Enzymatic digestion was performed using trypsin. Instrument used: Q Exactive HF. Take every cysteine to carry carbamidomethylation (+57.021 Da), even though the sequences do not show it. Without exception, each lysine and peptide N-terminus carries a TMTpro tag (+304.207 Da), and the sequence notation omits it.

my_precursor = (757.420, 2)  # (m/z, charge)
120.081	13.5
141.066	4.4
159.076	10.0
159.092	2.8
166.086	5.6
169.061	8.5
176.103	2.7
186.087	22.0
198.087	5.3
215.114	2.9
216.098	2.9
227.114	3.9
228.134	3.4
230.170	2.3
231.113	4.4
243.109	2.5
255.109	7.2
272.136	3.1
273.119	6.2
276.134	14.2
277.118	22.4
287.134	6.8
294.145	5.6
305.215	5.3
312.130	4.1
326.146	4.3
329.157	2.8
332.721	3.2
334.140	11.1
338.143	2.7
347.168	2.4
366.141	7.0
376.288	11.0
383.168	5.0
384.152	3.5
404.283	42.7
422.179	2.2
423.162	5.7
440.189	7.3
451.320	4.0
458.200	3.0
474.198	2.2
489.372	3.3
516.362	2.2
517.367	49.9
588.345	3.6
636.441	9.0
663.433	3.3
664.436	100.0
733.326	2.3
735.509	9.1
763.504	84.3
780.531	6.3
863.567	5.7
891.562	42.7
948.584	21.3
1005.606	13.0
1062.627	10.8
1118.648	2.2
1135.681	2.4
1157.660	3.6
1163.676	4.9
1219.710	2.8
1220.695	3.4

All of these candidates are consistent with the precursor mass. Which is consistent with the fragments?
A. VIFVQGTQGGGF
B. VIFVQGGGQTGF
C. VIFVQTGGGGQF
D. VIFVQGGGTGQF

Answer: D, VIFVQGGGTGQF.

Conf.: very strong, 99%
Peak labels:
| m/z | ion |
|---|---|
| 120.081 | imm F |
| 141.066 | int GT-H2O |
| 159.076 | int GT |
| 166.086 | y1 |
| 186.087 | int QG |
| 198.087 | int GGT-H2O |
| 216.098 | int GGT |
| 228.134 | int VQ |
| 243.109 | int QGG |
| 273.119 | int GGGT |
| 276.134 | y2-H2O |
| 277.118 | y2-NH3 |
| 287.134 | int TGQ |
| 294.145 | y2 |
| 305.215 | intact tag |
| 334.140 | y3-NH3 |
| 376.288 | a1 |
| 404.283 | b1 |
| 489.372 | a2 |
| 517.367 | b2 |
| 636.441 | a3 |
| 664.436 | b3 |
| 733.326 | y8-H2O |
| 735.509 | a4 |
| 763.504 | b4 |
| 863.567 | a5 |
| 891.562 | b5 |
| 948.584 | b6 |
| 1005.606 | b7 |
| 1062.627 | b8 |
| 1135.681 | a9 |
| 1163.676 | b9 |
| 1220.695 | b10 |